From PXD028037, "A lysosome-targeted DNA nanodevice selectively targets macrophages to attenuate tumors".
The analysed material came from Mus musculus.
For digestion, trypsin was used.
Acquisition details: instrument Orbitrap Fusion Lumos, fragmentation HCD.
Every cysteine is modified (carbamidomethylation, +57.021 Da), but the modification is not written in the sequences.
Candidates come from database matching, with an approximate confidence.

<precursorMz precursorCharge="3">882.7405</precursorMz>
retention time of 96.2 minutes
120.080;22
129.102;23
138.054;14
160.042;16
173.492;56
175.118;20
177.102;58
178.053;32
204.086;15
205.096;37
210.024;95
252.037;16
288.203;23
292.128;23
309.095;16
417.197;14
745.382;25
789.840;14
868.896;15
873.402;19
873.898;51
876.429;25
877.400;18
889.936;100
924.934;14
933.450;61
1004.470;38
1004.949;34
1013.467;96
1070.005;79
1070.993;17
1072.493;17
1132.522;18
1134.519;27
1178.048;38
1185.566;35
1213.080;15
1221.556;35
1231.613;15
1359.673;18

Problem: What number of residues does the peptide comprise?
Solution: Length: 24 residues.

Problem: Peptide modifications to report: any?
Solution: The answer is no.

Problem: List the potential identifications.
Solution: GFSSELCSPQGHGAVQQMQEAELR
Confidence: very strong, 99%

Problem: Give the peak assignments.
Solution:
ion	m/z
Imm-F	120.080
y1	175.118
a2	177.102
b2	205.096
y2	288.203
b3	292.128
internal-SSEL	417.197
y6	745.382
y7	876.429
b17-NH3²⁺	877.400
y16²⁺	889.936
y17-NH3²⁺	924.934
y17²⁺	933.450
y8	1004.470
y18-NH3²⁺	1004.949
y18²⁺	1013.467
y19²⁺	1070.005
y9	1132.522
y20²⁺	1134.519
y21²⁺	1178.048
y22²⁺	1221.556
y10	1231.613
y12	1359.673

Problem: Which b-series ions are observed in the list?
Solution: b2 and b3.

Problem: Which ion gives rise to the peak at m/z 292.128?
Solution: It is b3 at m/z 292.128: the first 3 residues (GFS), charge 1+.

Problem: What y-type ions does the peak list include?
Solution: y1, y2, y6, y7, y8, y9, y10, y12, y16, y17, y18, y19, y20, y21 and y22.

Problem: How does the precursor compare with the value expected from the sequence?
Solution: The theoretical m/z is 882.7394, which gives an error of +1.3 ppm.